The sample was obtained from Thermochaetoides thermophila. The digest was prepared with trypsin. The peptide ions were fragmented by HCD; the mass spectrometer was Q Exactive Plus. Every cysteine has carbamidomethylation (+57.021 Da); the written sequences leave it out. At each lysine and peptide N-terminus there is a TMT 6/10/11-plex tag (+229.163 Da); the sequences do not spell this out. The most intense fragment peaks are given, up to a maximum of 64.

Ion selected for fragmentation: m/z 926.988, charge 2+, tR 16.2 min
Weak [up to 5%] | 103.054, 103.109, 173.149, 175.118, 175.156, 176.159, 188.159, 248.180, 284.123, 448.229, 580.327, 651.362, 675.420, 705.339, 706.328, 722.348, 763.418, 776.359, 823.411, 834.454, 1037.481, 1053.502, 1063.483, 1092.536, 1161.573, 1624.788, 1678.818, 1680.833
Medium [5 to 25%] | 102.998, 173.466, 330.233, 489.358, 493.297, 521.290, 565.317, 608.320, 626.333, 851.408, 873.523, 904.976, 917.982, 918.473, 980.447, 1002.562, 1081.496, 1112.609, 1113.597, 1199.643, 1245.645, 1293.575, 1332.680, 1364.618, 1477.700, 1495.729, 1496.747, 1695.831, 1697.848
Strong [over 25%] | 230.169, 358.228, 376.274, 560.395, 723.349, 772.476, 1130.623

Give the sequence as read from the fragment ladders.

The precursor ion at m/z 926.988 carries charge 2+, so its neutral mass is 1851.961 Da.

The y series is read from the C-terminus and starts from water plus a proton (19.018):
y1 376.274: +357.256 = K(+229.16)
y2 489.358: +113.084 = L/I
y3 560.395: +71.037 = A
y4 675.420: +115.025 = D
y5 772.476: +97.056 = P
y6 873.523: +101.047 = T
y7 1002.562: +129.039 = E
y8 1130.623: +128.061 = Q
y9 1245.645: +115.022 = a mass that would fit D
y10 1332.680: +87.035 = S
y11 1495.729: +163.049 = Y
Delta mass, final y ion to intact peptide (MH+): 357.24 = Q with the terminal +229.16

Here is the b series, read from the N-terminus and starting from a proton (1.007):
b1 358.228: +357.221 = Q with the terminal +229.16
b2 521.290: +163.062 = Y
b3 608.320: +87.030 = S
b4 723.349: +115.029 = a mass that would fit D
b5 851.408: +128.059 = Q
b6 980.447: +129.039 = E
b7 1081.496: +101.049 = T
b9 1293.575: +212.079 = possibly D + P
b10 1364.618: +71.043 = A
b11 1477.700: +113.082 = L/I
Last b -> MH+ - H2O (whole peptide): 357.26 = K(+229.16)

Reading, N- to C-terminus: QYS[gap 115.029]QETPDALK (unresolved stretches are given as masses). Each L may be isoleucine.

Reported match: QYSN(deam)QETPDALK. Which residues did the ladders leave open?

115.029: N(deam), 115.027 by calculation
The whole peptide comes to 1851.962 Da, against 1851.961 measured.

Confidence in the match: 99%
Annotated peaks:
b(4)+	723.349
y(3)+	560.395
y(8)+	1130.623
y(5)+	772.476
y(1)+	376.274
whole tag	230.169
b(1)+	358.228
b(9)+	1293.575
b(2)+	521.290
parent-NH3++	918.473
y(8)-NH3+	1113.597
y(6)+	873.523
b(7)+	1081.496
b(3)+	608.320
b(6)+	980.447
a(1)+	330.233
y(7)+	1002.562
b(5)+	851.408
y(2)+	489.358
y(9)+	1245.645
parent-H2O++	917.982
b(11)+	1477.700
y(11)+	1495.729
a(2)+	493.297
y(10)+	1332.680
y(8)-H2O+	1112.609
b(10)+	1364.618
b(7)-H2O+	1063.483
b(4)-H2O+	705.339
a(3)+	580.327
b(4)-NH3+	706.328
a(7)+	1053.502
a(5)+	823.411
y(4)+	675.420
internal-PDA	284.123